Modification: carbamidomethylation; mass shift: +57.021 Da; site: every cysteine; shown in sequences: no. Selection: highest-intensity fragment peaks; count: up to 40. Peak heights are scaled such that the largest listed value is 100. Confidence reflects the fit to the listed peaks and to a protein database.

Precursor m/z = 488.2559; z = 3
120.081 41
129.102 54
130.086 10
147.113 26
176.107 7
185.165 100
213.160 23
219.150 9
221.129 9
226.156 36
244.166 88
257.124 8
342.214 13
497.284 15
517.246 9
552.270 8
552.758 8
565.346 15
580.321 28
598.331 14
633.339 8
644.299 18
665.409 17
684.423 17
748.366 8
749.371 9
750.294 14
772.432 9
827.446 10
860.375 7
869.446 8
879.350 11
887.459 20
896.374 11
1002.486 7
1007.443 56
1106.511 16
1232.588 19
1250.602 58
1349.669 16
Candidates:
- IVFTDDRDEKPK [99%]
Modifications: none
Chemical formula: C64H103N17O22
Theoretical neutral mass: 1461.7464 Da
Error: -0.3 ppm
Bond coverage: 8 of 11
Order not fixed by the main ion series: R7-K10
Peak identities: 120.081 -> F immonium, 129.102 -> y1-H2O, 130.086 -> y1-NH3, 147.113 -> y1, 185.165 -> a2, 213.160 -> b2, 226.156 -> y2-H2O, 244.166 -> y2, 342.214 -> b3-H2O, 552.270 -> y9++, 772.432 -> y6, 869.446 -> y7-H2O, 887.459 -> y7, 1002.486 -> y8, 1232.588 -> y10-H2O, 1250.602 -> y10, 1349.669 -> y11

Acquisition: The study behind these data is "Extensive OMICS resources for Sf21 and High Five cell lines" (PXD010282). Species listed for the study: Spodoptera frugiperda and Trichoplusia ni. Sample conditions: strain: Sf21; material: cells; extract: tryptic peptides, high pH reversed-phase prefractionated; method: MaxQuant Andromeda peak list, HCD FTMS. The enzyme used for digestion was trypsin. Peaks come from MaxQuant's processed lists, in which most multiply charged fragments are given as 1+.